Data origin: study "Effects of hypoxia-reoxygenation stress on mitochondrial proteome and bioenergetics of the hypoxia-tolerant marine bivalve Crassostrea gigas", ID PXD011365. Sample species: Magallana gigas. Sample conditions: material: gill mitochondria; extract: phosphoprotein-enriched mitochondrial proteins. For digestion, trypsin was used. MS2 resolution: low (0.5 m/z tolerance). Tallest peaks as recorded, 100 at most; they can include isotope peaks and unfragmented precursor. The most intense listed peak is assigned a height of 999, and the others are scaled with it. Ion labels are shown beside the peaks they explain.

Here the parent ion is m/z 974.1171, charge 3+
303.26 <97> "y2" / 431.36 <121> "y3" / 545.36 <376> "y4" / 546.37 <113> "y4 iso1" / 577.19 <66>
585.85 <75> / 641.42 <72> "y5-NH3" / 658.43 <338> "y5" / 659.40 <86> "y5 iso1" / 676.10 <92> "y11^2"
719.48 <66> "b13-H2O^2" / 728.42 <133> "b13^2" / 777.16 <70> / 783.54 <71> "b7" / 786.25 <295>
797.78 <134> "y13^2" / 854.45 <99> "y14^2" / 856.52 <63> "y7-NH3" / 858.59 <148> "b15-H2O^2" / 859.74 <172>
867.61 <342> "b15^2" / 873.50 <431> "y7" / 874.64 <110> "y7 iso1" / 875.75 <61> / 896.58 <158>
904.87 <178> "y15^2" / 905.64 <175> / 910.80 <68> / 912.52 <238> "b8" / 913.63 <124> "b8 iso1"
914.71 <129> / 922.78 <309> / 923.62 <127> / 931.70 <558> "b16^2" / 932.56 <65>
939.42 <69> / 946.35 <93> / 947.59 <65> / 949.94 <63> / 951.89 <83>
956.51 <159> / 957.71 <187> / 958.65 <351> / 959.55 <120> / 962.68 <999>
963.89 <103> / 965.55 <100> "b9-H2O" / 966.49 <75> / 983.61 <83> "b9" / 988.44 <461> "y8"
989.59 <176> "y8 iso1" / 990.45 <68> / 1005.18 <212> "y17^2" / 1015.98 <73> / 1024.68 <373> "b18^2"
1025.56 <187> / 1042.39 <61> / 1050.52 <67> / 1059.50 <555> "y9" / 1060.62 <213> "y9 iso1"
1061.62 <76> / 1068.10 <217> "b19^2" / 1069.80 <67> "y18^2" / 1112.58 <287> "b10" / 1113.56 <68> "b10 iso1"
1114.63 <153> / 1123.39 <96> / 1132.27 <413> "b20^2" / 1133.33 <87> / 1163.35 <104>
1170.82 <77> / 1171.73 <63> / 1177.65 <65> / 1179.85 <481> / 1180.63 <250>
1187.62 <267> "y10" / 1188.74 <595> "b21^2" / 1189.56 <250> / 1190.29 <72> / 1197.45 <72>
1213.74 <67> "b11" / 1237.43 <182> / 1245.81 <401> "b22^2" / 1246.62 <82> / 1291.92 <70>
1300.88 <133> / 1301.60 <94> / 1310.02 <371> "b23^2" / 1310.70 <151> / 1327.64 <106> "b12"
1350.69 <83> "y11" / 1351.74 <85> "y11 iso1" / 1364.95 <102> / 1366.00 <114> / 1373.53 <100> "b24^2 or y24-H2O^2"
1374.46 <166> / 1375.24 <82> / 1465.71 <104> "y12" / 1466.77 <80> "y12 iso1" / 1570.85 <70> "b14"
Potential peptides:
1) RPVSNQTEAETNQDYQADSQLNQQR - confident, 99%
Chemical formula: C117H186N40O48; Calculated mass: 2919.3343 Da; Precursor error: -1.7 ppm; Intensity explained: 56%; Bonds covered: 17 of 24; Measured neutral mass: 2919.329 Da; Order taken from the database: R1-T7, Q24-R25